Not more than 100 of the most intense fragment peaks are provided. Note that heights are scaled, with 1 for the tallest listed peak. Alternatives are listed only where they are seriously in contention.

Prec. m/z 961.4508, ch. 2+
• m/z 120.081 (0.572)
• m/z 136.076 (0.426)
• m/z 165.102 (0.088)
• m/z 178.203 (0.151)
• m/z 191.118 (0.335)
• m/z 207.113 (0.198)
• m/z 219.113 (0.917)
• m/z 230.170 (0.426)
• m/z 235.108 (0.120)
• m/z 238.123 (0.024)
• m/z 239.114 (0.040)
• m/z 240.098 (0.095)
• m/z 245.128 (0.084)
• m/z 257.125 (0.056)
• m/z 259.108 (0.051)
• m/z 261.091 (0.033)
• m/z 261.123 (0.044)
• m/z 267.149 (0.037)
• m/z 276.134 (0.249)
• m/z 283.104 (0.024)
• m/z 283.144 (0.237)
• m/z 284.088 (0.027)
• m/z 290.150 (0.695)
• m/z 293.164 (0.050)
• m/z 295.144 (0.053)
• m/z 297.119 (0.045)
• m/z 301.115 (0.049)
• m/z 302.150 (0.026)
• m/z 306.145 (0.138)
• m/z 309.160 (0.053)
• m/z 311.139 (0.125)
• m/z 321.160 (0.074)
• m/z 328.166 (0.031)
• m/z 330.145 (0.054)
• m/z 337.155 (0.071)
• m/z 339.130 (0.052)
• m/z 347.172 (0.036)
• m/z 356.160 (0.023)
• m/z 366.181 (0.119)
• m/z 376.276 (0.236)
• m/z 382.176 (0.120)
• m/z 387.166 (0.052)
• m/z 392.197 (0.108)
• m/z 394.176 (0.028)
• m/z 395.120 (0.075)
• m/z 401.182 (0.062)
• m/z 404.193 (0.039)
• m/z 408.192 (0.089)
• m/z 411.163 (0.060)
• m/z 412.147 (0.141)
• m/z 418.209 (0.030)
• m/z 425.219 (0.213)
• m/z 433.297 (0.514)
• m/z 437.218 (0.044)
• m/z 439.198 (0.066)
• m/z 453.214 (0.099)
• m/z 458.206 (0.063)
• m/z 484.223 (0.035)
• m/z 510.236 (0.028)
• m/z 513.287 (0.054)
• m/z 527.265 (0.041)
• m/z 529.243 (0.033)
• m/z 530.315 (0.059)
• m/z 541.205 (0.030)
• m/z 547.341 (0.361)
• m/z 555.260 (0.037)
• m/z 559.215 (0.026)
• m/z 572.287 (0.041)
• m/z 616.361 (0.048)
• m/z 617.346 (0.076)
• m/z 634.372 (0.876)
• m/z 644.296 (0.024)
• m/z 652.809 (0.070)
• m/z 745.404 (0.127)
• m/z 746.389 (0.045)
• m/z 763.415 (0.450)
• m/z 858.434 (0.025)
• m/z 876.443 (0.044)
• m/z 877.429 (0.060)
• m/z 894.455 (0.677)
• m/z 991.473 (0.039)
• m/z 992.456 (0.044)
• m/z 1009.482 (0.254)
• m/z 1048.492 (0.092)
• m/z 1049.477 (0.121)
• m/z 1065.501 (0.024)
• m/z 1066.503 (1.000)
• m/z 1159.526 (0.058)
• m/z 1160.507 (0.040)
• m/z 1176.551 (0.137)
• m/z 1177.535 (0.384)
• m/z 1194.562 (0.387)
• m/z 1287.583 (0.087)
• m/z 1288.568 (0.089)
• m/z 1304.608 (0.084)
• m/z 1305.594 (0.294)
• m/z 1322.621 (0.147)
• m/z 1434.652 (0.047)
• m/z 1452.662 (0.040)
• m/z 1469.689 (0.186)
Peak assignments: 376.276 -> y1 +K[+229.1629] | 433.297 -> y2 +G | 547.341 -> y3 +N | 634.372 -> y4 +S | 763.415 -> y5 +E | 894.455 -> y6 +M | 1009.482 -> y7 +D | 1066.503 -> y8 +G | 1194.562 -> y9 +Q | 1322.621 -> y10 +Q | 1469.689 -> y11 +F | 219.113 -> b2 +FA | 290.150 -> b3 +A | 453.214 -> b4 +Y | 530.315 -> y3-NH3 | 616.361 -> y4-H2O | 617.346 -> y4-NH3 | 745.404 -> y5-H2O | 746.389 -> y5-NH3 | 876.443 -> y6-H2O | 877.429 -> y6-NH3 | 991.473 -> y7-H2O | 992.456 -> y7-NH3 | 1048.492 -> y8-H2O | 1049.477 -> y8-NH3 | 1176.551 -> y9-H2O | 1177.535 -> y9-NH3 | 1304.608 -> y10-H2O | 1305.594 -> y10-NH3 | 652.809 -> y10-H2O++ | 1452.662 -> y11-NH3 | 191.118 -> a2 | 425.219 -> a4 | 207.113 -> internal AY-CO | 235.108 -> internal AY | 257.125 -> internal QQ | 261.091 -> internal ME | 276.134 -> internal FQ | 283.144 -> internal YF-CO | 301.115 -> internal QGD | 306.145 -> internal AAY | 311.139 -> internal YF | 382.176 -> internal AYF | 404.193 -> internal FQQ | 439.198 -> internal YFQ | 510.236 -> internal AYFQ | 120.081 -> imm(F) | 136.076 -> imm(Y) | 230.170 -> tag ion
Putative peptide: FAAYFQQGDMESNGK[+229.1629] 99%
Molecular formula: C82[13C]4H125N20[15N]O27S | Intensity explained: 81% | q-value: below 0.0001 | Source protein: Glucose-6-phosphate isomerase (Gpi, P06745) | Protein positions: 348-362 | Organism: Mus musculus | Residues whose order the peaks leave open: F1-A2

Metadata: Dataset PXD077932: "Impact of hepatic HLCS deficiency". Source species: Mus musculus. enzyme=trypsin. Instrument = Orbitrap Fusion Lumos; fragmentation = HCD.